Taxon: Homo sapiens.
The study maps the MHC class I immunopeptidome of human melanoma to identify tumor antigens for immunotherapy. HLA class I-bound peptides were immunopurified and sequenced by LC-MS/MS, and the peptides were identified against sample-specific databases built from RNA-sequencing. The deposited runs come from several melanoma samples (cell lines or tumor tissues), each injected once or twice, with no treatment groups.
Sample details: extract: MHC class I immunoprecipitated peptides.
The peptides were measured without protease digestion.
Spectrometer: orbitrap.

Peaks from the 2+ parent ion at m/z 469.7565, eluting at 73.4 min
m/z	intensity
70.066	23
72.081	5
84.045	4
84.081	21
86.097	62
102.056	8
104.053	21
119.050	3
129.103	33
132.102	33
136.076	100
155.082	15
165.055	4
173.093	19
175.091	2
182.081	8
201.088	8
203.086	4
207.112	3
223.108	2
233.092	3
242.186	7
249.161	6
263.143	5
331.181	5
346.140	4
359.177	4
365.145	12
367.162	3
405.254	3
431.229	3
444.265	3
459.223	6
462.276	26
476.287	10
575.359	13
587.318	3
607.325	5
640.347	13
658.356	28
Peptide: EAYLKAML (almost certain)
Mods: none; Monoisotopic mass: 937.4943 Da; Error: +4.4 ppm; Backbone bonds with an ion: 5 of 7; Protein's organism: Homo sapiens; Measured neutral mass: 937.498 Da
Peak identities: y1 132.10 | y2 263.14 | y4 462.28 | y5 575.36 | b2 201.09 | y4-H2O 444.27 | b3-H2O 346.14 | b4-H2O 459.22 | b5-H2O 587.32 | b6-H2O 658.36 | a1 102.06 | a2 173.09 | int AM-CO 175.09 | int AM 203.09 | int LK 242.19 | int KAM 331.18 | int AYLK 476.29 | immonium E-H2O 84.05 | immonium K-NH3 84.08 | immonium L/I 86.10 | immonium M 104.05 | immonium Y 136.08